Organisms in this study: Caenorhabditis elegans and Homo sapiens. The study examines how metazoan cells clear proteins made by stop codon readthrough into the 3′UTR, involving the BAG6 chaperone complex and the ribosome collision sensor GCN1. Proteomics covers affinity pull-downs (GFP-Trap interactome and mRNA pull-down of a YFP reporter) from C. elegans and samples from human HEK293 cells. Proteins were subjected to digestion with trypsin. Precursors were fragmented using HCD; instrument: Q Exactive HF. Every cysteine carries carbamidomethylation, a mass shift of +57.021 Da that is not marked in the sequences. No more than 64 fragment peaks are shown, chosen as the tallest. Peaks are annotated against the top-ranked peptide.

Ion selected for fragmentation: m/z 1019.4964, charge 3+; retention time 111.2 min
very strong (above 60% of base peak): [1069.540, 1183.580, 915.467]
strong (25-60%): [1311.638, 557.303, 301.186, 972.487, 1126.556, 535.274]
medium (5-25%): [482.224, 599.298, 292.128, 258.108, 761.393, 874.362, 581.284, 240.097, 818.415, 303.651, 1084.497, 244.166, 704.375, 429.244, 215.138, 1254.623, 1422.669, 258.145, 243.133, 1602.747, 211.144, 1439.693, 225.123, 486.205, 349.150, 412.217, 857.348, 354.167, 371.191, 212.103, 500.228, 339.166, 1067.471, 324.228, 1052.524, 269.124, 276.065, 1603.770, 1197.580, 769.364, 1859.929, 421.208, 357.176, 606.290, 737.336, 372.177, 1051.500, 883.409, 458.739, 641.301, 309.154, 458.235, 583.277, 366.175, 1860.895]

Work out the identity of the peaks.
y(2) +PK 244.166
y(3) +G 301.186
y(4) +Q 429.244
y(6) +GA 557.303
y(7) +F 704.375
y(8) +G 761.393
y(9) +G 818.415
y(10) +P 915.467
y(10) 2+ 458.235
y(11) +G 972.487
y(12) +P 1069.540
y(12) 2+ 535.274
y(13) +G 1126.556
y(14) +G 1183.580
y(15) +A 1254.623
y(16) +G 1311.638
y(17) +Q 1439.693
y(18) +Y 1602.747
y(21) +SGL 1859.929
b(2) +EL 243.133
b(3) +E 372.177
b(4) +Q 500.228
b(5) +V 599.298
b(7) +CN[+0.9840] 874.362
b(9) +PI 1084.497
b(10) +I 1197.580
y(4)-NH3 412.217
y(12)-NH3 1052.524
y(17)-NH3 1422.669
b(2)-H2O 225.123
b(3)-H2O 354.167
b(4)-H2O 482.224
b(5)-H2O 581.284
b(9)-NH3 1067.471
a(2) 215.138
internal PI 211.144
internal GGP 212.103
internal EQ-H2O 240.097
internal EQ 258.108
internal ISG 258.145
internal GGPG 269.124
internal CN[+0.9840] 276.065
internal YQ 292.128
internal GPGP 309.154
internal PII 324.228
internal EQV-H2O 339.166
internal YQG 349.150
internal EQV 357.176
internal PGPGG 366.175
internal LEQ 371.191
internal SGLY 421.208
y(10) 2+ iso1 458.739

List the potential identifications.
{"ELEQVCN[+0.9840]PIISGLYQGAGGPGPGGFGAQGPK": "99%"}

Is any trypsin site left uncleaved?
It has none.

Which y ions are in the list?
y2, y3, y4, y6, y7, y8, y9, y10, y11, y12, y13, y14, y15, y16, y17, y18 and y21.

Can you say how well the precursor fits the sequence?
Taking 1019.4976 as the calculated m/z, the error equals -1.2 ppm.

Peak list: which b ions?
b2, b3, b4, b5, b7, b9 and b10.